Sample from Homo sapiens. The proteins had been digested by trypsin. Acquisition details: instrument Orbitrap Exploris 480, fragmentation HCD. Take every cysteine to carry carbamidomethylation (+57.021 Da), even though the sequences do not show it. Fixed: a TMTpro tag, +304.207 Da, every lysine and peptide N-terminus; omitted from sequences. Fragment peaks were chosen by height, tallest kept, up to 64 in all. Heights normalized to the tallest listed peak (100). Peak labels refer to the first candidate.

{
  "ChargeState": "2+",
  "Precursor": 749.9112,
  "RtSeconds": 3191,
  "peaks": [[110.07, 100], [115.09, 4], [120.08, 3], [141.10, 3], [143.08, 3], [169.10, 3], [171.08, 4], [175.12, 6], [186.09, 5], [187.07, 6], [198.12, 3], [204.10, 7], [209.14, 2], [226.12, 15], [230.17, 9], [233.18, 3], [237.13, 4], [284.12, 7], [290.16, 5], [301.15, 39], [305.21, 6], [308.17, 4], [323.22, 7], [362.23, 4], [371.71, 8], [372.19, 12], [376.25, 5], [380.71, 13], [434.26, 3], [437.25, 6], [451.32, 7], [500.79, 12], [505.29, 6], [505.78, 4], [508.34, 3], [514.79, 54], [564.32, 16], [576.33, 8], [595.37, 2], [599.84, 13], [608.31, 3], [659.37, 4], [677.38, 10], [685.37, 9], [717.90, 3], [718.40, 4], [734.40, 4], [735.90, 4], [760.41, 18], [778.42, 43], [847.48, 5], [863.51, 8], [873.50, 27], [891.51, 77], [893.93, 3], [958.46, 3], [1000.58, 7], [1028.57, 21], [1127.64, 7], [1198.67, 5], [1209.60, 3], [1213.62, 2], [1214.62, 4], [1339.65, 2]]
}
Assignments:
mz,ion
204.10,y2
301.15,y3
372.19,y4
608.31,y6
376.25,b1
505.29,b2
576.33,b3
677.38,b4
778.42,b5
891.51,b6
1028.57,b7
514.79,b7++
1127.64,b8
564.32,b8++
1198.67,b9
599.84,b9++
186.09,y2-H2O
187.07,y2-NH3
284.12,y3-NH3
659.37,b4-H2O
760.41,b5-H2O
873.50,b6-H2O
505.78,b7-H2O++
863.51,a6
1000.58,a7
141.10,internal-AP-CO
169.10,internal-AP
198.12,internal-PQ-CO
209.14,internal-HV-CO
226.12,internal-PQ
237.13,internal-HV
308.17,internal-HVA
110.07,immonium H
305.21,tag ion
ID: AEATTLHVAPQG
Posterior probability: 0.99
Could also be: none close
Molecular formula: C59[13C]7H108N16[15N]2O21 | Theoretical neutral mass: 1497.8112 Da | Error: -2.2 ppm | Explained intensity: 79% | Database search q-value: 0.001 | From protein: Complement component C8 gamma chain (C8G, P07360) | Protein positions: 70-81 | Species: Homo sapiens | Residues the ladder does not order: Q11-G12